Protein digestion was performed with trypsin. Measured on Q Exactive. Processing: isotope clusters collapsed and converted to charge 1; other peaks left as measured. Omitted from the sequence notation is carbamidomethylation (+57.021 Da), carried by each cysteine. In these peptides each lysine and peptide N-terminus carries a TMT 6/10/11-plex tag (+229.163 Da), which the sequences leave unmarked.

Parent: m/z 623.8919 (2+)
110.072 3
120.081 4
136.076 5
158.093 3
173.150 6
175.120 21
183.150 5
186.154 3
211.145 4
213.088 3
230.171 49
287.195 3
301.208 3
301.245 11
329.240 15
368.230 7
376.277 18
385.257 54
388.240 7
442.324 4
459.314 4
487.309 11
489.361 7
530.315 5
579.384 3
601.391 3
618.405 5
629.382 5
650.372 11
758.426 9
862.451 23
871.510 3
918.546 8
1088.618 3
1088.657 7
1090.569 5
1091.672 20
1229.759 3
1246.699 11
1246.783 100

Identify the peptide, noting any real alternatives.
1) VSNVEIK: 0.99

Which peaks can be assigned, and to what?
{"y1": 376.277, "y2": 489.361, "y3": 618.405, "y6": 918.546, "b1": 329.240, "b3": 530.315, "b4": 629.382, "b5": 758.426, "b6": 871.510, "a1": 301.245, "a4": 601.391, "parent": 1246.783, "intact tag": 230.171}

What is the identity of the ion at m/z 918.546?
The signal at m/z 918.546 corresponds to y6, namely the last 6 residues (SNVEIK), charge 1+.

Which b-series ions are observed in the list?
b1, b3, b4, b5 and b6.